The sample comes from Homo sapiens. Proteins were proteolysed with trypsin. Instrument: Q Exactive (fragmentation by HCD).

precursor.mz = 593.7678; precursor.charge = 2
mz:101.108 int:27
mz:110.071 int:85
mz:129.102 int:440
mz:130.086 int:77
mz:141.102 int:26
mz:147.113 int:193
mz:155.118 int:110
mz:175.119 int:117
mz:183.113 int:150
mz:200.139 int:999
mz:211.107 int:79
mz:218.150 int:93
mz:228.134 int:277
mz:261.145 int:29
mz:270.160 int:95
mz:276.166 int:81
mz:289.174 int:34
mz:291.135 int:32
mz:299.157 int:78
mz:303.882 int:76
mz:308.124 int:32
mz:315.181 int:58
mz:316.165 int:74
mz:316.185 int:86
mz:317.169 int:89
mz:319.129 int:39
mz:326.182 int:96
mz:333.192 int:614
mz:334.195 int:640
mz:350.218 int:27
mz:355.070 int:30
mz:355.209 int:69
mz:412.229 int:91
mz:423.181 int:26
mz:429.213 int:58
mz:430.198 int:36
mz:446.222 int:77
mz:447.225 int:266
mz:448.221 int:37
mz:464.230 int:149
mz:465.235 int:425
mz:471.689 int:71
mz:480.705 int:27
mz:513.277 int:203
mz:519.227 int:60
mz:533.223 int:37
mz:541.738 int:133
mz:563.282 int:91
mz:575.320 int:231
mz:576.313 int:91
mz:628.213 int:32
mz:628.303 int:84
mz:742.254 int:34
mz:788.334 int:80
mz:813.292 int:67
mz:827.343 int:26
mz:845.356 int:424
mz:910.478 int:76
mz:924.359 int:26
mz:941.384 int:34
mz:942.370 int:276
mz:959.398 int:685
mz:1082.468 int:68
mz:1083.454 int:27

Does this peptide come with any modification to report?
Yes, it has carbamidomethylation on C5.

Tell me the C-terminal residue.
K (lysine).

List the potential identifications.
NLNGC[Carbamidomethyl]DTGHAK, probability 99%

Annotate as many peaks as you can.
| m/z | ion |
|---|---|
| 147.113 | y1+ |
| 218.150 | y2+ |
| 355.209 | y3+ |
| 412.229 | y4+ |
| 513.277 | y5+ |
| 628.303 | y6+ |
| 788.334 | y7+ |
| 845.356 | y8+ |
| 423.181 | y8++ |
| 959.398 | y9+ |
| 228.134 | b2+ |
| 129.102 | y1-H2O+ |
| 130.086 | y1-NH3+ |
| 827.343 | y8-H2O+ |
| 941.384 | y9-H2O+ |
| 942.370 | y9-NH3+ |
| 471.689 | y9-NH3++ |
| 211.107 | b2-NH3+ |
| 200.139 | a2+ |
| 101.108 | Imm-K |
| 110.071 | Imm-H |

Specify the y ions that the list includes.
y1, y2, y3, y4, y5, y6, y7, y8 and y9.

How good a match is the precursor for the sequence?
Theory gives m/z 593.7671; the error is then +1.2 ppm.

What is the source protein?
ADP-ribose glycohydrolase MACROD2 (MACROD2, A1Z1Q3), residues 119 to 129.

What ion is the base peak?
Peak at m/z 200.139, assigned a2+: the first 2 residues (NL), charge 1+, minus CO.